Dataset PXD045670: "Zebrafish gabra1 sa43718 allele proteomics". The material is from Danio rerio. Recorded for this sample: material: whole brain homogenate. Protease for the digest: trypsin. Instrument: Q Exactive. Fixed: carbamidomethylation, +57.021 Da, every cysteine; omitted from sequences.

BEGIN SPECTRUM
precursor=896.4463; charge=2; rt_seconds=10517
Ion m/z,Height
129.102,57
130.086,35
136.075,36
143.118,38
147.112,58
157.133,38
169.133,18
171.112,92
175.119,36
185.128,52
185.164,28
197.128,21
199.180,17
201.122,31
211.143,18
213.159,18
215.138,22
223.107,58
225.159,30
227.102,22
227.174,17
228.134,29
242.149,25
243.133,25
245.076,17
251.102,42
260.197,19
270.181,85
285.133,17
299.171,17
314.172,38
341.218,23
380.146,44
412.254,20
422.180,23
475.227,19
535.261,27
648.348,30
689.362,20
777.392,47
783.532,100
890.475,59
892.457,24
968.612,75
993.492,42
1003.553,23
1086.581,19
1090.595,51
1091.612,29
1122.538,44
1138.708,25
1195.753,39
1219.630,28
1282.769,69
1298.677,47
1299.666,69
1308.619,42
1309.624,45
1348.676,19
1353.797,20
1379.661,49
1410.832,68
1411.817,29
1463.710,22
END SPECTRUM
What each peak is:
a(2)+ 143.118
b(2)+ 171.112
y(1)+ 175.119
b(3)+ 228.134
y(3)+ 422.180
y(4)+ 535.261
y(5)+ 648.348
y(6)+ 777.392
y(7)+ 890.475
y(8)+ 1003.553
y(9)+ 1090.595
y(10)+ 1219.630
y(11)+ 1348.676
y(12)+ 1463.710
Rank 1: GLGTDEESLIEILCSR
Posterior probability: 99%
Modifications: only the fixed ones
Calculated monoisotopic mass: 1790.8720 Da
Precursor error: +3.4 ppm
Share of listed intensity explained: 22%
Backbone bonds with an ion: 13 of 15
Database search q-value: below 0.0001
From protein: Annexin (anxa2a, Q804G9)
Location: 118-133
Observed mass: 1790.878 Da
Probable co-eluting peptide: VAVLGASGGIGQPLSLLLK [z=2] - y(1)+ 147.112, y(2)+ 260.197, b(3)+ 270.181, y(7)+ 783.532, y(9)+ 968.612, y(13)+ 1282.769, y(15)+ 1410.832